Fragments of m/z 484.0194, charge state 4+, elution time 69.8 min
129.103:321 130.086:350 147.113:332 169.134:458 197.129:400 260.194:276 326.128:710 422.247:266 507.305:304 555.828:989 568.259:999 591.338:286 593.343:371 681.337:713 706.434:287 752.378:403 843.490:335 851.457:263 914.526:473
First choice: MGHIELAAPVAHIWFLK (confidence 0.99)
Mods: none
Error: +2.1 ppm
Share of listed intensity explained: 97%
Bonds covered: 12 of 16
From protein: DNA-directed RNA polymerase subunit beta' (rpoC, Q57CP9)
Position in protein: 103-119
Organism: Brucella abortus
Neutral mass: 1932.048 Da
Stretches of unproven order: M1-H3, I4-E5, W14-F15
Labelled peaks:
ion	m/z
y1	147.113
y2	260.194
y4	593.343
y5	706.434
y6	843.490
y6 2+	422.247
y7	914.526
y8 2+	507.305
y9 2+	555.828
y10 2+	591.338
b3	326.128
b5	568.259
b6	681.337
b7	752.378
y1-H2O	129.103
y1-NH3	130.086
int PV-CO	169.134
int PV	197.129

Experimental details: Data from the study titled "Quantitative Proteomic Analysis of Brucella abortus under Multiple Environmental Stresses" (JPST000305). The origin of the sample is Brucella abortus. Sample conditions: strain: 104-M; material: cells. The protein sample was treated with trypsin for digestion. Instrument used: Q Exactive.